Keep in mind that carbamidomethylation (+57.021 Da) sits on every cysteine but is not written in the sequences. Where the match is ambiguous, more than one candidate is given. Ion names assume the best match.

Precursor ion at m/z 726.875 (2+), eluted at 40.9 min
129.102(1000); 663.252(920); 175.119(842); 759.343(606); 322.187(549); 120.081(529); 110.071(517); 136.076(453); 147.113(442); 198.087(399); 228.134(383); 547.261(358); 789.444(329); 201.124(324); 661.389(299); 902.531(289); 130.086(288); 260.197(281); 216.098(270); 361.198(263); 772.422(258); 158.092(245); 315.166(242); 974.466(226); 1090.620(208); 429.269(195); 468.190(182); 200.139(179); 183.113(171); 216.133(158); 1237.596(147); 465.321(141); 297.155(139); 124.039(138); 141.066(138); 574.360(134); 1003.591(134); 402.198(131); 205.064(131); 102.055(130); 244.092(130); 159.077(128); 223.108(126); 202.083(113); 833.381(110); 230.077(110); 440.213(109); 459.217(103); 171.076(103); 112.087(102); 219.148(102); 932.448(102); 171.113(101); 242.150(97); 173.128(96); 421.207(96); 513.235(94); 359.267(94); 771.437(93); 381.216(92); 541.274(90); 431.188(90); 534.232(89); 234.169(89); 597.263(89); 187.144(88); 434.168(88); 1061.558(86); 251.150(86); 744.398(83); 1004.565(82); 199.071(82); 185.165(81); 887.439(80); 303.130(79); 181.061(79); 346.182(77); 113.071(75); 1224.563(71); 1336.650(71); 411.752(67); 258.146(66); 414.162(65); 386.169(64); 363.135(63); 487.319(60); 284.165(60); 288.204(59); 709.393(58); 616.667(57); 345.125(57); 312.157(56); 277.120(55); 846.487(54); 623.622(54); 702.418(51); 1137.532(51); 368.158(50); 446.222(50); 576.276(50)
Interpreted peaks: 147.113 y1+, 260.197 y2+, 359.267 y3+, 487.319 y4+, 574.360 y5+, 661.389 y6+, 789.444 y7+, 902.531 y8+, 1003.591 y9+, 1090.620 y10+, 159.077 b2+, 216.098 b3+, 363.135 b4+, 129.102 y1-H2O+, 130.086 y1-NH3+, 771.437 y7-H2O+, 772.422 y7-NH3+, 141.066 b2-H2O+, 198.087 b3-H2O+, 345.125 b4-H2O+, 386.169 b5-CH4SO+, 297.155 int(SQV-H2O), 303.130 int(QSS), 315.166 int(SQV), 402.198 int(SSQV), 431.188 int(QSSQ)
Peptide call: GTGM(ox)STIQSSQVLK 99%
Mods: oxidation on M4
Elemental formula: C59H105N17O23S
Calculated monoisotopic mass: 1451.7290 Da
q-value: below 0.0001
Precursor neutral mass: 1451.735 Da
Residues whose order the peaks leave open: G1-T2

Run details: Taxonomy: Schistosoma mansoni. Sample details: material: male head; time: adult, 45 days after mouse infection; sex: male. Digestion: trypsin.